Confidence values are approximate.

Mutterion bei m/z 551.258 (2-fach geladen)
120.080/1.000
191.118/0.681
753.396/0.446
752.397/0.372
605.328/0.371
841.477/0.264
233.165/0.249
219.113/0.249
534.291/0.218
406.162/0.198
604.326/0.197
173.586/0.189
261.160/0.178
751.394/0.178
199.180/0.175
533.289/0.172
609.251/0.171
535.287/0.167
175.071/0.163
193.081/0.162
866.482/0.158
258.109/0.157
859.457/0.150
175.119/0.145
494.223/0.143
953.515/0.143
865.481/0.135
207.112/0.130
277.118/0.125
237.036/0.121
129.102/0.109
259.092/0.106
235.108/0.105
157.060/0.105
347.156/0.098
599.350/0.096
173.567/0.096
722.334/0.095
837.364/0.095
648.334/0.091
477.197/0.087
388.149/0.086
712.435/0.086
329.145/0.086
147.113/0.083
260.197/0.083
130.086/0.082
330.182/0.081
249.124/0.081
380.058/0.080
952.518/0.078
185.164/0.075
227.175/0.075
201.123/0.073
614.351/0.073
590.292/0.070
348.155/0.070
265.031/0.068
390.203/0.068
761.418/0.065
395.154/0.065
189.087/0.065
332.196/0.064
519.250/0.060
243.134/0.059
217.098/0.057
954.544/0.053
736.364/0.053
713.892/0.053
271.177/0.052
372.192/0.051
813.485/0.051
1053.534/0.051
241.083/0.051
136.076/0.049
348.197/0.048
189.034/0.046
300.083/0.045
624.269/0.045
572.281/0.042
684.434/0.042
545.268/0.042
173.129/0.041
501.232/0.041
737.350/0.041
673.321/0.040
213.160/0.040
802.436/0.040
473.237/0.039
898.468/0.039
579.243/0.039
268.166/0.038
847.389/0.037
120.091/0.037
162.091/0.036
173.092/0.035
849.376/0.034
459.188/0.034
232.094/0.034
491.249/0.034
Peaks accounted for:
y2: 193.081
b2: 219.113
b3: 348.155
b4: 477.197
b5: 624.269
b6: 737.350
y2-H2O: 175.071
y4-H2O: 347.156
b4-H2O: 459.188
a2: 191.118
internal FLA: 332.196
internal EFL-H2O: 372.192
internal FEE-H2O: 388.149
internal EFL: 390.203
internal FEE: 406.162
F immonium: 120.080
Likeliest peptide: AFEEFLATSS
Match probability: 99%
Intensity explained: 27% | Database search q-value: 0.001 | Source protein: Protein LEG1 homolog (Leg1, Q8C6C9) | Precursor neutral mass: 1100.501 Da | Order not shown by the fragments: A1-F2, A7-T8

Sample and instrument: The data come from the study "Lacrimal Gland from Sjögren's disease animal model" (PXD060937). Material from Mus musculus was analysed. Lacrimal glands lysed in 8 M urea buffer, sonicated; 200 µg protein digested with trypsin/Lys-C on S-Trap; nanoLC (C18, 120 min gradient) on Orbitrap Fusion, DDA top-20 HCD, label-free quantitation. Sample details: material: lacrimal gland; strain: BALB/c; health: healthy control; time: 38 weeks of age; extract: urea lysate, S-Trap tryptic digest. Proteins were digested with trypsin. Precursors were fragmented using HCD; instrument: Orbitrap Fusion ETD.